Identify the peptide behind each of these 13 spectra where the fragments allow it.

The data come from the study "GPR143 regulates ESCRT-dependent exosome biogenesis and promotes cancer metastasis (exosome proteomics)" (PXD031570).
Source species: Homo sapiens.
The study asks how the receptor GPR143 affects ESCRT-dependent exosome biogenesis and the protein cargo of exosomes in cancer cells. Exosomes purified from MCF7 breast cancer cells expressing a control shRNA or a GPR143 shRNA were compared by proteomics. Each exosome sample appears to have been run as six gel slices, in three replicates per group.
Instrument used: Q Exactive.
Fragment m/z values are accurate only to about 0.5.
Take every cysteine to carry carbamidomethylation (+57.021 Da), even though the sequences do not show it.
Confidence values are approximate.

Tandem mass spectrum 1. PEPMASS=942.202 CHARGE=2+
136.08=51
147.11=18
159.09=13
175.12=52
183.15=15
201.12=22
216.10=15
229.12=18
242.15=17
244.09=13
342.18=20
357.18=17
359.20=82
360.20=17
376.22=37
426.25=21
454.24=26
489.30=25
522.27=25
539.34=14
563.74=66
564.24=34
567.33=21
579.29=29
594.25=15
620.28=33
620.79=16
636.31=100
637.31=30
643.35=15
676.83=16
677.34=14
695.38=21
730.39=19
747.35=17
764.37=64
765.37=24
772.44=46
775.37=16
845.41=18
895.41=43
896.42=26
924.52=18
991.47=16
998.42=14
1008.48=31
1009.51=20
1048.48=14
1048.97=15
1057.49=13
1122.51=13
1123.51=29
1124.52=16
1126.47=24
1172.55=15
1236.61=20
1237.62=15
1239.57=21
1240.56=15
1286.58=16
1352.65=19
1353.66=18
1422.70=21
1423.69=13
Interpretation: not identified
Neutral mass: 1882.389 Da

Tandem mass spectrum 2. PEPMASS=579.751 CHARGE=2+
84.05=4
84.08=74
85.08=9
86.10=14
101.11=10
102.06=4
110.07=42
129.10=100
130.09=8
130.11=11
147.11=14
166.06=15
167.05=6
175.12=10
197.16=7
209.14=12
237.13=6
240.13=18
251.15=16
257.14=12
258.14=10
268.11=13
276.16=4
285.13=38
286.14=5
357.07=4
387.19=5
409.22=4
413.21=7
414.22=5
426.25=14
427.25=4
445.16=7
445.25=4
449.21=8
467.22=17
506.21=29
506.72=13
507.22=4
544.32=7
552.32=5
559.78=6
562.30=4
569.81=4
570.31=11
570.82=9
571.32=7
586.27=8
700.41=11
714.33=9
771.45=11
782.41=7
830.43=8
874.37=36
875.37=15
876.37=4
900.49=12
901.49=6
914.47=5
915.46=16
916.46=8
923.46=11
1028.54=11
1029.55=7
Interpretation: FHCQCPPGR, probability 0.90
Intensity explained: 29% | Neutral mass: 1157.487 Da
Assignments:
84.05=4 [?]
84.08=74 [?]
85.08=9 [?]
86.10=14 [?]
101.11=10 [?]
102.06=4 [?]
110.07=42 [H immonium]
129.10=100 [?]
130.09=8 [?]
130.11=11 [?]
147.11=14 [?]
166.06=15 [?]
167.05=6 [?]
175.12=10 [y1]
197.16=7 [?]
209.14=12 [?]
237.13=6 [?]
240.13=18 [?]
251.15=16 [?]
257.14=12 [a2]
258.14=10 [?]
268.11=13 [?]
276.16=4 [?]
285.13=38 [b2]
286.14=5 [?]
357.07=4 [?]
387.19=5 [?]
409.22=4 [y4-NH3]
413.21=7 [?]
414.22=5 [?]
426.25=14 [y4]
427.25=4 [?]
445.16=7 [b3]
445.25=4 [?]
449.21=8 [?]
467.22=17 [?]
506.21=29 [y8++]
506.72=13 [?]
507.22=4 [?]
544.32=7 [?]
552.32=5 [?]
559.78=6 [?]
562.30=4 [?]
569.81=4 [?]
570.31=11 [?]
570.82=9 [precursor-H2O++]
571.32=7 [?]
586.27=8 [y5]
700.41=11 [?]
714.33=9 [y6]
771.45=11 [?]
782.41=7 [?]
830.43=8 [b6]
874.37=36 [y7]
875.37=15 [y7 13C]
876.37=4 [?]
900.49=12 [?]
901.49=6 [?]
914.47=5 [?]
915.46=16 [?]
916.46=8 [?]
923.46=11 [?]
1028.54=11 [?]
1029.55=7 [?]

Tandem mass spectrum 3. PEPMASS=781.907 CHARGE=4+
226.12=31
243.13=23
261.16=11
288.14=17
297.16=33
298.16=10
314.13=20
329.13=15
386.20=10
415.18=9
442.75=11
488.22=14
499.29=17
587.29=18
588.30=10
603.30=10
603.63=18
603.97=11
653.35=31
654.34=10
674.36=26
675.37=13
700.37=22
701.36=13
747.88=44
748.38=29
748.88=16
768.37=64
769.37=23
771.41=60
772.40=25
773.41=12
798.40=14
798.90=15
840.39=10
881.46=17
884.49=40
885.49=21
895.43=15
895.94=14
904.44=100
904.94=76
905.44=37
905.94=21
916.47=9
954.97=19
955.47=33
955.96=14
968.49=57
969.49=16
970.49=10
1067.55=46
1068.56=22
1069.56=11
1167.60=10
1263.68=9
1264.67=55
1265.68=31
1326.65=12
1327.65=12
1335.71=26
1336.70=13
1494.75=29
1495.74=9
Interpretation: unassigned
Neutral mass: 3123.599 Da

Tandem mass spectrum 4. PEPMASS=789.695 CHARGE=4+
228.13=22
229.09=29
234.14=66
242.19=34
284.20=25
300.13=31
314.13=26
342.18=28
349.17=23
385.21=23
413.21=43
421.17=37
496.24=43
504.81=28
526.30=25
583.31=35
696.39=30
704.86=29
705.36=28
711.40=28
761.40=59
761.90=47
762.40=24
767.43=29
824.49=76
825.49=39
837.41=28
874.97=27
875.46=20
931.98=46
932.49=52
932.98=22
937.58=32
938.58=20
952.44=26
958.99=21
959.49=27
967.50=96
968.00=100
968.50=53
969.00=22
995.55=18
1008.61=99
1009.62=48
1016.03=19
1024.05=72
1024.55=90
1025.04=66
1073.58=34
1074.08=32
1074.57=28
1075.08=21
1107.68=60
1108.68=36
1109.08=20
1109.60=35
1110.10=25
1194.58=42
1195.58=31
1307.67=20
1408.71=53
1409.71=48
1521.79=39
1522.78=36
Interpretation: no peptide assigned
Neutral mass: 3154.751 Da

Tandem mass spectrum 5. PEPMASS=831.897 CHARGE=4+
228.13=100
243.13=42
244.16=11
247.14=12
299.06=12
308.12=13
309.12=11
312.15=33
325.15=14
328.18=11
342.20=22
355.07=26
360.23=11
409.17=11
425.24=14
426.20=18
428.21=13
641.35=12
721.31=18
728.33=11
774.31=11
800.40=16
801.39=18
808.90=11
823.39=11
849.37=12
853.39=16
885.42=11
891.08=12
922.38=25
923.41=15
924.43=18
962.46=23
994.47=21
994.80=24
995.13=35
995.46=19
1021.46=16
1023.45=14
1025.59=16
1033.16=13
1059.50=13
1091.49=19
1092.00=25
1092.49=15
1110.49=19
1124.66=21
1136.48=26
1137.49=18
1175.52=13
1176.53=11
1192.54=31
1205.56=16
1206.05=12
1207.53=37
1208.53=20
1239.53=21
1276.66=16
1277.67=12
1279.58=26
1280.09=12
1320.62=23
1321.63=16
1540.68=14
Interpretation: no reliable match
Neutral mass: 3323.559 Da

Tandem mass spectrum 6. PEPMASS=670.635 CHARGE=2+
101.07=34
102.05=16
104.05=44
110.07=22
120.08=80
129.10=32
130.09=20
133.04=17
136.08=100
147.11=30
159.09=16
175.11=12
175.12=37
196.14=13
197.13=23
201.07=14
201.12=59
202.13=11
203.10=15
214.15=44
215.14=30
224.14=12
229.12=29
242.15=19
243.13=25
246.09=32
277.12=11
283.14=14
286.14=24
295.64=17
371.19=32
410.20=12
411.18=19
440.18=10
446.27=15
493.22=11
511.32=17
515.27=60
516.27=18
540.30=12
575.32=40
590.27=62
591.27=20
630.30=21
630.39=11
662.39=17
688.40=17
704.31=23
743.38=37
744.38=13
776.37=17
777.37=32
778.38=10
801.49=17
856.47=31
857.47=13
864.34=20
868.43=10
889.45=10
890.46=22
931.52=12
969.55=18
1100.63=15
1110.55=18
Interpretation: unidentified
Neutral mass: 1339.255 Da

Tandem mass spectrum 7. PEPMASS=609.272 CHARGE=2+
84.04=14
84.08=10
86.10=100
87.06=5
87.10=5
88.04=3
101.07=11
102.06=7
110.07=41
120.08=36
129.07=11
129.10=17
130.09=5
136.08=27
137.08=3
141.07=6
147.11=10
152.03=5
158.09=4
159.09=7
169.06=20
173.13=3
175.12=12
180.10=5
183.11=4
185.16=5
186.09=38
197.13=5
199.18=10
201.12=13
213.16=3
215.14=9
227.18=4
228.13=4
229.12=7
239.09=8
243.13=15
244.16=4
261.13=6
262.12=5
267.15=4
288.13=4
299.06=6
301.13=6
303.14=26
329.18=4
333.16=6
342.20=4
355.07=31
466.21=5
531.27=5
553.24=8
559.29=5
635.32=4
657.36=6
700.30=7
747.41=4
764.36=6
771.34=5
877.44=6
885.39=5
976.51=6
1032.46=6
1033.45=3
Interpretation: no reliable match
Neutral mass: 1216.529 Da

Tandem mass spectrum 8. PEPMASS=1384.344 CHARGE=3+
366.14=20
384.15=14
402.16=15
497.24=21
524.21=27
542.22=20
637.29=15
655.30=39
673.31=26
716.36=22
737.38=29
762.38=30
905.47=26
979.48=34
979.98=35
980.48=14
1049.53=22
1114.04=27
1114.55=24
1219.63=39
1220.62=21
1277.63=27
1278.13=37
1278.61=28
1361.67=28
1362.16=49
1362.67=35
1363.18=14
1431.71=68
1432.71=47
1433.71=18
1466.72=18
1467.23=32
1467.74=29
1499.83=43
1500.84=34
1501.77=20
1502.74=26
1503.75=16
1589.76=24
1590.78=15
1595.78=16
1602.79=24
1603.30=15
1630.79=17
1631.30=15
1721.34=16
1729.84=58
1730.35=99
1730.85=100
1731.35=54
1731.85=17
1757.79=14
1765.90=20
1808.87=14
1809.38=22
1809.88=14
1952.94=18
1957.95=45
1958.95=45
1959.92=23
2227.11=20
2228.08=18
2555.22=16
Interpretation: unassigned
Neutral mass: 4150.010 Da

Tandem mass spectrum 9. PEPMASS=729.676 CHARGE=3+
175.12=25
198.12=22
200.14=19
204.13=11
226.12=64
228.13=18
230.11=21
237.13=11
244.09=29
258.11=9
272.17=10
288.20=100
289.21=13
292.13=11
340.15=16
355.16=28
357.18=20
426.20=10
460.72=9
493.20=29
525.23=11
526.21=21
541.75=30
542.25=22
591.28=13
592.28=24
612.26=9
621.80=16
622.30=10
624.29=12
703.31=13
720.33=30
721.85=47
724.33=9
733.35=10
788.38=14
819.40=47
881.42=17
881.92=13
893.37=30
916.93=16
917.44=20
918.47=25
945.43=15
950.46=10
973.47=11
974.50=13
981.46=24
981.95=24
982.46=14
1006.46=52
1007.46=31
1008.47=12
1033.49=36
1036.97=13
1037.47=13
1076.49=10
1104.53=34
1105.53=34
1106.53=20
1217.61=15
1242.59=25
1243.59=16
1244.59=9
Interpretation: no confident match
Neutral mass: 2186.006 Da

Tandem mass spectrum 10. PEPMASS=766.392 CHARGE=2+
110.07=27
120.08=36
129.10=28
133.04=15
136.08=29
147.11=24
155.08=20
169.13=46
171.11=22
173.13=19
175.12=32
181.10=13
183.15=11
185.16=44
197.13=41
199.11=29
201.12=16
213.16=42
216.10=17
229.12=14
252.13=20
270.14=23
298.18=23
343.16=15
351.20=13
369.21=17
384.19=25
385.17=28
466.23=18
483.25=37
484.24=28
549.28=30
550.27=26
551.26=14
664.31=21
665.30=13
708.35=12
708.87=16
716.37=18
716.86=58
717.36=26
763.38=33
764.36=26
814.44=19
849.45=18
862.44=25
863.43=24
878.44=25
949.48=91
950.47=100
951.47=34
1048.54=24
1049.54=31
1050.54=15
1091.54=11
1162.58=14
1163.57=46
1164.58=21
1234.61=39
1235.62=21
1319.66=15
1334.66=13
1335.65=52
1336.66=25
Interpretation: IALALTAIS[Phospho]LGT[Phospho]AR via the M+1 peak, probability 0.75 or IALALT[Phospho]AISLGT[Phospho]AR via the M+1 peak, probability 0.20
These differ only in where the modification sits.
Neutral mass: 1530.769 Da (M+1 peak)
Assignments (best match):
110.07=27 [?]
120.08=36 [?]
129.10=28 [?]
133.04=15 [?]
136.08=29 [?]
147.11=24 [?]
155.08=20 [?]
169.13=46 [?]
171.11=22 [?]
173.13=19 [?]
175.12=32 [y1]
181.10=13 [?]
183.15=11 [?]
185.16=44 [b2]
197.13=41 [?]
199.11=29 [?]
201.12=16 [?]
213.16=42 [?]
216.10=17 [?]
229.12=14 [y2-NH3]
252.13=20 [?]
270.14=23 [a3]
298.18=23 [b3]
343.16=15 [?]
351.20=13 [b4-H2O]
369.21=17 [b4]
384.19=25 [?]
385.17=28 [?]
466.23=18 [?]
483.25=37 [?]
484.24=28 [?]
549.28=30 [?]
550.27=26 [?]
551.26=14 [?]
664.31=21 [?]
665.30=13 [?]
708.35=12 [?]
708.87=16 [?]
716.37=18 [?]
716.86=58 [precursor-H3PO4++]
717.36=26 [?]
763.38=33 [?]
764.36=26 [?]
814.44=19 [?]
849.45=18 [?]
862.44=25 [?]
863.43=24 [?]
878.44=25 [?]
949.48=91 [b10-H3PO4]
950.47=100 [?]
951.47=34 [?]
1048.54=24 [?]
1049.54=31 [y9]
1050.54=15 [y9 13C]
1091.54=11 [?]
1162.58=14 [y10]
1163.57=46 [?]
1164.58=21 [?]
1234.61=39 [?]
1235.62=21 [?]
1319.66=15 [y13-H3PO4]
1334.66=13 [?]
1335.65=52 [?]
1336.66=25 [?]

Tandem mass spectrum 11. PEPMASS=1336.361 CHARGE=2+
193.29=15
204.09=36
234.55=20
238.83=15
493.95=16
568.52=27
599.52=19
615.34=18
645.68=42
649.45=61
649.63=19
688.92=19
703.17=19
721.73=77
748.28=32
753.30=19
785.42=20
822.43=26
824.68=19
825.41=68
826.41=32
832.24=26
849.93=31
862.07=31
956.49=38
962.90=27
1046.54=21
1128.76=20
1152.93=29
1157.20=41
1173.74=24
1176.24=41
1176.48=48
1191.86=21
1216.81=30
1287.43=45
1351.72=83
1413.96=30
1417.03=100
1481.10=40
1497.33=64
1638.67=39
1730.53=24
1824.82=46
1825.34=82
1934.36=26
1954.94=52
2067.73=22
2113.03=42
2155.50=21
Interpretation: unidentified
Neutral mass: 2670.707 Da

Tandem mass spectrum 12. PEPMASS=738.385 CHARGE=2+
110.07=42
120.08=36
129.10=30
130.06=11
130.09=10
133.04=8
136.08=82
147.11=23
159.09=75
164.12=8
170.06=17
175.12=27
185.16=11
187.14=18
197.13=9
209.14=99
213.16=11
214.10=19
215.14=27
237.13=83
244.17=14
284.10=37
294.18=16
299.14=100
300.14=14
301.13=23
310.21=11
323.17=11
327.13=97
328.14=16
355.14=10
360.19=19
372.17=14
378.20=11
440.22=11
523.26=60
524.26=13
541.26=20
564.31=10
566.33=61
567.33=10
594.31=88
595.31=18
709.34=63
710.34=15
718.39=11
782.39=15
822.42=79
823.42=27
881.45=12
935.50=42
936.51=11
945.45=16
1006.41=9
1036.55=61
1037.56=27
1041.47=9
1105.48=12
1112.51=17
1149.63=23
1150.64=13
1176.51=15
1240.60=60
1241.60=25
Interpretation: KGLLKLLSGAS[Phospho]T[Phospho]K, probability 0.65 or KGLLKLLS[Phospho]GAST[Phospho]K, probability 0.30
These differ only in where the modification sits.
Neutral mass: 1474.755 Da
Assignments (best match):
110.07=42 [?]
120.08=36 [?]
129.10=30 [y1-H2O]
130.06=11 [?]
130.09=10 [?]
133.04=8 [?]
136.08=82 [?]
147.11=23 [y1]
159.09=75 [?]
164.12=8 [?]
170.06=17 [?]
175.12=27 [?]
185.16=11 [?]
187.14=18 [?]
197.13=9 [?]
209.14=99 [?]
213.16=11 [?]
214.10=19 [?]
215.14=27 [?]
237.13=83 [?]
244.17=14 [?]
284.10=37 [?]
294.18=16 [?]
299.14=100 [b3]
300.14=14 [?]
301.13=23 [?]
310.21=11 [y2-H2O]
323.17=11 [?]
327.13=97 [?]
328.14=16 [?]
355.14=10 [?]
360.19=19 [?]
372.17=14 [?]
378.20=11 [?]
440.22=11 [?]
523.26=60 [?]
524.26=13 [?]
541.26=20 [?]
564.31=10 [?]
566.33=61 [y4]
567.33=10 [y4 13C]
594.31=88 [?]
595.31=18 [?]
709.34=63 [?]
710.34=15 [?]
718.39=11 [?]
782.39=15 [?]
822.42=79 [?]
823.42=27 [?]
881.45=12 [?]
935.50=42 [?]
936.51=11 [?]
945.45=16 [?]
1006.41=9 [?]
1036.55=61 [?]
1037.56=27 [?]
1041.47=9 [?]
1105.48=12 [?]
1112.51=17 [?]
1149.63=23 [?]
1150.64=13 [?]
1176.51=15 [?]
1240.60=60 [?]
1241.60=25 [?]

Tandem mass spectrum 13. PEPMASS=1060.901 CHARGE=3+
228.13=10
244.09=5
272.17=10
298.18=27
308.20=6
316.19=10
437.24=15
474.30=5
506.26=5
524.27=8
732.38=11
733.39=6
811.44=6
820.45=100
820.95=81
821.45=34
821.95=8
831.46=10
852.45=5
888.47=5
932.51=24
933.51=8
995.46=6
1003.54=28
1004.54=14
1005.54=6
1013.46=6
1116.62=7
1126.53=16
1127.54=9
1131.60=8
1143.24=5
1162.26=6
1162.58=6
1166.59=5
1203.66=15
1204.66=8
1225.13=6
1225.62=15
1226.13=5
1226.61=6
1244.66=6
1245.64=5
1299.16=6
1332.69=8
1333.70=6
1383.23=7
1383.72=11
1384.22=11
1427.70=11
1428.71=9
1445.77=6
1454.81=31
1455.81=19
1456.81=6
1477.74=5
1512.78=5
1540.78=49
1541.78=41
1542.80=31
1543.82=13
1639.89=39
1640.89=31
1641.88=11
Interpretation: no confident match
Neutral mass: 3179.681 Da